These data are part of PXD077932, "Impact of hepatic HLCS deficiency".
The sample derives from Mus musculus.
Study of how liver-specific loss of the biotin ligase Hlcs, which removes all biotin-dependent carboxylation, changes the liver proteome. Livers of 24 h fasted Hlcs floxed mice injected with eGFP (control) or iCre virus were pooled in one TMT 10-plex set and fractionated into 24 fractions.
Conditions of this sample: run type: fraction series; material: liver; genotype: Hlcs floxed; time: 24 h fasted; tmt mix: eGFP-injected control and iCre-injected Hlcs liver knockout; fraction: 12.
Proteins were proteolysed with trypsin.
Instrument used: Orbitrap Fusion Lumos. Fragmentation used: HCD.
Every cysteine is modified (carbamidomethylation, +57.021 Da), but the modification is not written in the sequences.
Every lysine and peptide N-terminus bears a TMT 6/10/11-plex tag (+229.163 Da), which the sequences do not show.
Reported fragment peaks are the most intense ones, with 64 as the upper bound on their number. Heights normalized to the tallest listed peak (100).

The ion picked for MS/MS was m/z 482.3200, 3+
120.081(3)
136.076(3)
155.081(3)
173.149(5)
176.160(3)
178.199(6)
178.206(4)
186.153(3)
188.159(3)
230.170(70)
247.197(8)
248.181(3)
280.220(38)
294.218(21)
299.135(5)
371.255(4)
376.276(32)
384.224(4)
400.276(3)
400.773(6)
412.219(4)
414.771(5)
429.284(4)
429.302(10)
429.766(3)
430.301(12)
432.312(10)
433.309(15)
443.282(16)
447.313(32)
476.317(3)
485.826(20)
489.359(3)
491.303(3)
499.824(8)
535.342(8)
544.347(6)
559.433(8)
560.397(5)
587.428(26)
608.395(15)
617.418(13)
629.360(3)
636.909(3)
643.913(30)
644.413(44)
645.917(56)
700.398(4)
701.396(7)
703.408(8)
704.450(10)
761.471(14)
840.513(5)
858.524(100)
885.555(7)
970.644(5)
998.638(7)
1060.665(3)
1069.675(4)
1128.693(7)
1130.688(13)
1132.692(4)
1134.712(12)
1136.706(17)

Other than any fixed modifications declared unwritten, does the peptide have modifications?
None to report.

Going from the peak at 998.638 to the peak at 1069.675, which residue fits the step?
The gap is 71.037, which matches alanine (A), residue mass 71.037.

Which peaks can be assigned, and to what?
376.276: y1 +K, 447.313: y2 +A, 560.397: y3 +I, 617.418: y4 +G, 704.450: y5 +S, 761.471: y6 +G, 858.524: y7 +P, 429.766: y7^2+, 587.428: b1 +K, 294.218: b1^2+, 371.255: b3^2+ +PG, 414.771: b4^2+ +S, 885.555: b5 +G, 443.282: b5^2+, 998.638: b6 +I, 499.824: b6^2+, 1069.675: b7 +A, 535.342: b7^2+, 429.302: y2-18, 840.513: y7-18, 559.433: a1, 970.644: a6, 476.317: precursor-18^3+, 155.081: int(PG), 299.135: int(PGSG), 412.219: int(PGSGI), 230.170: intact tag

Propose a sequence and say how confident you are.
  KPGSGIAK (99%)